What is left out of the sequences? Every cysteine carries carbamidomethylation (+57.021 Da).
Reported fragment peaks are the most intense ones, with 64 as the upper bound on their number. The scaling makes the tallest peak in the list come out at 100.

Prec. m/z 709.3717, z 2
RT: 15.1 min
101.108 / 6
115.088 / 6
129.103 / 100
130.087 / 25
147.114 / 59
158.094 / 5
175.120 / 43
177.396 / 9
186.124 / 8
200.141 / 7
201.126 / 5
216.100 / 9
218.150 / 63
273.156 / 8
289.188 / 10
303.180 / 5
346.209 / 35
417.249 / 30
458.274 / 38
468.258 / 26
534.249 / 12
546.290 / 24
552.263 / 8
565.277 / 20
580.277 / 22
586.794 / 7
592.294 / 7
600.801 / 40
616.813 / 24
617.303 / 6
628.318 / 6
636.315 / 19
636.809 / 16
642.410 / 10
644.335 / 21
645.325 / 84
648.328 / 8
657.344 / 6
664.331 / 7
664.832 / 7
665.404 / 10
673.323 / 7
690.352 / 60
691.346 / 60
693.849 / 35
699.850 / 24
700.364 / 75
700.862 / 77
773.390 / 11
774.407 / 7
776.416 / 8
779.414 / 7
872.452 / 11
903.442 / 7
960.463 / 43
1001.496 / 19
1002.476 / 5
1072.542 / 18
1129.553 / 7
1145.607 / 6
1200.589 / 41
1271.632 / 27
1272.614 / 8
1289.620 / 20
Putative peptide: KGSGKGEEVEAGAAK, 0.99
Modified residues: none | Formula: C58H100N18O23 | Calculated monoisotopic mass: 1416.7209 Da | Precursor error: +5.6 ppm | Explained intensity: 71% | Bond coverage: 13 of 14 | Protein: Inositol 1,4,5-trisphosphate-gated calcium channel ITPR3 (ITPR3, Q14573) | Location: 1131-1145 | Taxon: Homo sapiens | Neutral mass: 1416.729 Da
Explained peaks:
y1 +K 147.114
y2 +A 218.150
y3 +A 289.188
y4 +G 346.209
y5 +A 417.249
y6 +E 546.290
y8 +EV 774.407
y9 +E 903.442
y10 +G 960.463
y13 2+ +SGK 616.813
y14 +G 1289.620
y14 2+ 645.325
b2 +KG 186.124
b3 +S 273.156
b5 +GK 458.274
b7 +GE 644.335
b8 +E 773.390
b9 +V 872.452
b10 +E 1001.496
b11 +A 1072.542
b12 +G 1129.553
b12 2+ 565.277
b13 +A 1200.589
b13 2+ 600.801
b14 +A 1271.632
b14 2+ 636.315
y1-H2O 129.103
y1-NH3 130.087
y2-H2O 200.141
y2-NH3 201.126
y14-NH3 1272.614
y14-NH3 2+ 636.809
b13-NH3 2+ 592.294
a1 101.108
p-H2O 2+ 700.364
p-NH3 2+ 700.862

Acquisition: In terms of species, the sample is from Homo sapiens. Sample conditions: material: cell line; strain: IGROV1. enzyme=trypsin. Fragmentation | HCD.